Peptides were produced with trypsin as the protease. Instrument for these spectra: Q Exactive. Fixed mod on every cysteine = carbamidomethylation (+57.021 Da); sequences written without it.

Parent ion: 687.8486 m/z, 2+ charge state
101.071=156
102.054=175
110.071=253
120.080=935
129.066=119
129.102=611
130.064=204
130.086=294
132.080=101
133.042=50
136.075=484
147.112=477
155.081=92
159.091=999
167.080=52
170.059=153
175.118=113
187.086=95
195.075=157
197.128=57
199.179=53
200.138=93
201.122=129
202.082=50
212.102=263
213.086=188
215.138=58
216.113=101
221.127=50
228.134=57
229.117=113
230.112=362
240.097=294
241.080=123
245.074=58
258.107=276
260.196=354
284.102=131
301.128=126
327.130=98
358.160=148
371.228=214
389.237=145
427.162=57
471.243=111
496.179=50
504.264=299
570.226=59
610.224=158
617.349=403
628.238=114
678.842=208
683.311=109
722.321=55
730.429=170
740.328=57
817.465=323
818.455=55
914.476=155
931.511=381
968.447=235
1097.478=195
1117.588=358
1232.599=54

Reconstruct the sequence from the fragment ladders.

At charge 2+, a precursor m/z of 687.8486 gives a neutral mass of 1373.683 Da.

y series, read from the C-terminus, starting from water plus a proton (19.018):
y1 147.112: +128.094 = K
y2 260.196: +113.084 = L/I
y3 389.237: +129.041 = E
y4 504.264: +115.027 = D
y5 617.349: +113.085 = L/I
y6 730.429: +113.080 = L/I
y7 817.465: +87.036 = S
y8 931.511: +114.046 = N
y9 1117.588: +186.077 = W
Delta mass, final y ion to intact peptide (MH+): 257.10 = tentatively A + W, or C(+57.02) + P, or E + Q, order unknown

Combined: [gap 257.10]WNSLLDELK. These steps give only the mass of each gap. L stands for leucine or isoleucine, which have the same mass.

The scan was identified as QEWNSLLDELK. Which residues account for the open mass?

QE weighs 257.101, for the gap of 257.10.
The whole peptide comes to 1373.683 Da, against 1373.683 measured.

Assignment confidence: 0.99
Fragment annotation: a1 (101.071), Imm-E (102.054), y1-18 (129.102), y1-17 (130.086), y1 (147.112), Imm-W (159.091), internal SL (201.122), internal NS (202.082), internal LD (229.117), a2 (230.112), b2-18 (240.097), b2-17 (241.080), internal DE (245.074), b2 (258.107), y2 (260.196), internal WN (301.128), internal LDE (358.160), y3-18 (371.228), y3 (389.237), b3-17 (427.162), internal LLDE (471.243), y4 (504.264), y5 (617.349), b5-17 (628.238), precursor-18^2 (678.842), y6 (730.429), b6-18 (740.328), y7 (817.465), y8-17 (914.476), y8 (931.511), b8-18 (968.447), b9-18 (1097.478), y9 (1117.588)